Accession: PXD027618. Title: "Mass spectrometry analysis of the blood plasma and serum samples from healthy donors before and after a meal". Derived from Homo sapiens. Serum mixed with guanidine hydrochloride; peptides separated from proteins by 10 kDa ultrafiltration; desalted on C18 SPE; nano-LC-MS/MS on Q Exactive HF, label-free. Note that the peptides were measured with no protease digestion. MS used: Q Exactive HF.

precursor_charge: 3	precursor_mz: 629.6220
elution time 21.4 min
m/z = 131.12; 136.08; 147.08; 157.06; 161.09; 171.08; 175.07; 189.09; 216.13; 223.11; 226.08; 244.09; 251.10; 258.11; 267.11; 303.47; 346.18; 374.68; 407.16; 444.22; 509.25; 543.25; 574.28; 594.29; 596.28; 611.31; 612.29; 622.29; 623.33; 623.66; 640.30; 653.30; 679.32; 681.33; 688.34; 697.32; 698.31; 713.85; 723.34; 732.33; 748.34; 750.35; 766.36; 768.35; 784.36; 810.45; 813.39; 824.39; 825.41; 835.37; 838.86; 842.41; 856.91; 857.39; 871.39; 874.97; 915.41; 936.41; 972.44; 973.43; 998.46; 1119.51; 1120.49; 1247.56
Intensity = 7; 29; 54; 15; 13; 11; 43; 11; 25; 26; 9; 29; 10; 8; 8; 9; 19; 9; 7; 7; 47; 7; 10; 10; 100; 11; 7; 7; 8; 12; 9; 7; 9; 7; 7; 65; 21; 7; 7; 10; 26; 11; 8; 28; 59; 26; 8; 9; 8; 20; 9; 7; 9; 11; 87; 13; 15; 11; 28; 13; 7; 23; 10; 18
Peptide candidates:
  SSSYSKQFTSSTSYNRG [99%]
Modifications: none | Explained intensity: 72% | Bond coverage: 12 of 16 | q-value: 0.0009 | Measured neutral mass: 1885.844 Da
Matched peaks: 136.08 = immonium Y, 147.08 = a2, 157.06 = b2-H2O, 161.09 = internal TS-CO, 171.08 = internal TS-H2O, 175.07 = b2, 189.09 = internal TS, 216.13 = internal SK, 223.11 = internal SY-CO, 244.09 = b3-H2O, 251.10 = internal SY, 346.18 = y3, 407.16 = b4-H2O, 509.25 = y4, 543.25 = b10-H2O(2+), 596.28 = y5, 622.29 = b6-H2O, 640.30 = b6, 679.32 = y6-H2O, 688.34 = y12(2+), 697.32 = y6, 723.34 = y13-NH3(2+), 750.35 = b7-H2O, 766.36 = y7-H2O, 768.35 = b7, 784.36 = y7, 813.39 = y14(2+), 856.91 = y15(2+), 871.39 = y8, 915.41 = b8, 972.44 = y9, 998.46 = b9-H2O, 1119.51 = y10, 1247.56 = y11